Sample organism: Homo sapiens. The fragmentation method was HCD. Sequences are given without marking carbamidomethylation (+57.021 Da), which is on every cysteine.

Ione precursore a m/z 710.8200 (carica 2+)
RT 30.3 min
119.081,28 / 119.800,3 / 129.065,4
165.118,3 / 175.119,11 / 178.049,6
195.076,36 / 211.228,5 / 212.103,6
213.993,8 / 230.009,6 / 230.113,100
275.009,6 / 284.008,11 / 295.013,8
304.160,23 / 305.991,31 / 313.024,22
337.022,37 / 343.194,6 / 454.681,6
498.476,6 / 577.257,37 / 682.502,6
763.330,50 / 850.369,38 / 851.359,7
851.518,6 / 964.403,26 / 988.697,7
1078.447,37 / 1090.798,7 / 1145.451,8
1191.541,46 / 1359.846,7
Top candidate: TQINNSWGSEER, probability 0.90
Modified residues: none; Theoretical neutral mass: 1419.6379 Da; Precursor mass error: -8.7 ppm; Matched intensity: 58%; Bonds covered: 8 of 11; Observed mass: 1419.625 Da; Stretches of unproven order: T1-Q2, G8-E10
Identified fragments:
mz,ion
175.12,y1+
212.10,b2-H2O+
230.11,b2+
304.16,y2+
343.19,b3+
577.26,y5+
763.33,y6+
850.37,y7+
964.40,y8+
1078.45,y9+
1191.54,y10+